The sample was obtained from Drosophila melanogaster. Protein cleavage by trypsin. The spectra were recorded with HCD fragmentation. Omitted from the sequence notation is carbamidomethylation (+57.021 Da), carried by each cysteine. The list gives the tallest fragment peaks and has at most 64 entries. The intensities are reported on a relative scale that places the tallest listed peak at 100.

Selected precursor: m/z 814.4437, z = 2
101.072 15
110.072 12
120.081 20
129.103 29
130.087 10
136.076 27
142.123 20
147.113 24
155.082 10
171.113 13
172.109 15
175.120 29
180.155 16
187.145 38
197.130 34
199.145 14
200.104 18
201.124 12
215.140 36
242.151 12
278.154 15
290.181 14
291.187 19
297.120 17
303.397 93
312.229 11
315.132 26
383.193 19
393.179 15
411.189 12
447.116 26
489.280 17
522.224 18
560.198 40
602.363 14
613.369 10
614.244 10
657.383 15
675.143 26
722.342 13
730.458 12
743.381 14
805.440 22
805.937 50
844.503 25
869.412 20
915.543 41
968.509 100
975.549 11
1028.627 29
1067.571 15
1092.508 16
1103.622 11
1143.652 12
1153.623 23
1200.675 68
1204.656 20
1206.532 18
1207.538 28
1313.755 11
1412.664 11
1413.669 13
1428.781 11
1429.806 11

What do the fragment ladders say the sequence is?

The precursor, m/z 814.4437 with charge state 2+, has neutral mass 1626.873 Da.

y ions read from the C-terminal end; the starting point is water plus a proton (19.018):
y1 175.120: +156.102 = R
y? 489.280: +314.160 = a mass that would fit K + W
y? 602.363: +113.083 = L/I
y? 730.458: +128.095 = K
y? 844.503: +114.045 = N
y? 915.543: +71.040 = A
y? 1028.627: +113.084 = L/I
y? 1143.652: +115.025 = D
y? 1200.675: +57.023 = G
y? 1313.755: +113.080 = L/I
y? 1428.781: +115.026 = D
The last y ion falls 199.10 short of MH+, which corresponds to a mass that would fit A + Q

b ions in order from the N-terminus, measured from a proton (1.007):
b2 200.104: +199.097 = a mass that would fit A + Q
b3 315.132: +115.028 = D

Sequence with mass gaps: [199.097]DLGDLANKL[314.160]R. Mass does not tell L from I, so L stands for either.

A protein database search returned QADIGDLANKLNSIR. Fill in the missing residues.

QA weighs 199.096, for the gap of 199.097.
NSI weighs 314.159, for the gap of 314.160.
The whole peptide comes to 1626.869 Da, against 1626.873 measured.

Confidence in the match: 99%
Fragment ions:
y11	1200.675
parent-NH3++	805.937
y8	915.543
y9	1028.627
y1	175.120
b3	315.132
y7	844.503
parent-H2O++	805.440
b2	200.104
b3-H2O	297.120
y4	489.280
y12++	657.383
a2	172.109
a1	101.072
y5	602.363
y6	730.458
y10	1143.652
b4-NH3	411.189
y12	1313.755
y13	1428.781